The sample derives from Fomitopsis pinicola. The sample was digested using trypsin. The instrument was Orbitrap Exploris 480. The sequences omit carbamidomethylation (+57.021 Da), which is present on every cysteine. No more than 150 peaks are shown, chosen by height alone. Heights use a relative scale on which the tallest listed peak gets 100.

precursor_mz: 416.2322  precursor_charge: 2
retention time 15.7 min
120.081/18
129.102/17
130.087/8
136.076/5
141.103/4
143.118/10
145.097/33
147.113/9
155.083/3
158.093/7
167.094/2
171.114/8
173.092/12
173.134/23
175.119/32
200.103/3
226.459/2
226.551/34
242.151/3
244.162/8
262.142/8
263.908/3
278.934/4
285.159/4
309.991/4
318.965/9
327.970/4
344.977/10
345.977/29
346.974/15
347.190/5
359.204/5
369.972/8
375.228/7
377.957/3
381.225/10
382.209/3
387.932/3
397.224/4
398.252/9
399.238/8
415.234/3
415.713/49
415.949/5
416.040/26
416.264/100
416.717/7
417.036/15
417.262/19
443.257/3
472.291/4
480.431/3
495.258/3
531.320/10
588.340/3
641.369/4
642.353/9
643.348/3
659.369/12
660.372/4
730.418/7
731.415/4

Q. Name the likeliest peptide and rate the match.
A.
  TAQGVLDK [99%]

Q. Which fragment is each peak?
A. 129.102: y1-H2O, 130.087: y1-NH3, 145.097: a2, 147.113: y1, 155.083: b2-H2O, 173.092: b2, 262.142: y2, 285.159: int(QGV), 375.228: y3, 531.320: y5, 641.369: y6-H2O, 642.353: y6-NH3, 659.369: y6, 660.372: y6 iso1, 730.418: y7, 731.415: y7 iso1

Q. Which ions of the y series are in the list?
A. y1, y2, y3, y5, y6 and y7.

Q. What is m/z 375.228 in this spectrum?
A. The peak at m/z 375.228 is the ion y3, which here means the last 3 residues (LDK), charge 1+.

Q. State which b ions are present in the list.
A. b2.